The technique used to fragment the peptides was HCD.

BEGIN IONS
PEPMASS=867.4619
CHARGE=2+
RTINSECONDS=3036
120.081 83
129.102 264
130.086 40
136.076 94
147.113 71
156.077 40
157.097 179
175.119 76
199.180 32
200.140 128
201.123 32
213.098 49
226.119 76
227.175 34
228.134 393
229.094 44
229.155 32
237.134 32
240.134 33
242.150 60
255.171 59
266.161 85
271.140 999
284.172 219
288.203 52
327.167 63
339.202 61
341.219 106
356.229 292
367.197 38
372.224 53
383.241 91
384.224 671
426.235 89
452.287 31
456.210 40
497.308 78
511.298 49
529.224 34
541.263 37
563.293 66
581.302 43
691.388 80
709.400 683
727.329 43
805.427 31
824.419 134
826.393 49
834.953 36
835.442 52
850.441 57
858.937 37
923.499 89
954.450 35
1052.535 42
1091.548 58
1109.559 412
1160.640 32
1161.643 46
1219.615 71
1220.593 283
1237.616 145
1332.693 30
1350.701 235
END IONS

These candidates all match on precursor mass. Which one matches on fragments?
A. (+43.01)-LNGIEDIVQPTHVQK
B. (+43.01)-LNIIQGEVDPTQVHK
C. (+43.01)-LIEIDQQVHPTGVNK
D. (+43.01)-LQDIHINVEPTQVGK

(+43.01)-LNIIQGEVDPTQVHK, candidate B.

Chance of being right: 99%
Identified fragments:
271.14	b2
709.40	y6
384.22	b3
1109.56	y10
228.13	NI internal
356.23	a3
1220.59	y11-NH3
129.10	a1
1350.70	y12
284.17	y2
157.10	b1
1237.62	y11
824.42	y7
200.14	NI-CO internal
341.22	NII internal
383.24	y3
923.50	y8
426.24	PTQV internal
266.16	y2-H2O
691.39	y6-H2O
497.31	b4
147.11	y1
1219.62	y11-H2O
563.29	PTQVH internal
327.17	PTQ internal
242.15	IQ internal
1091.55	y10-H2O
511.30	y4
1052.54	y9
130.09	y1-NH3
367.20	b3-NH3
227.18	II internal
199.18	II-CO internal
237.13	VH internal
1332.69	y12-H2O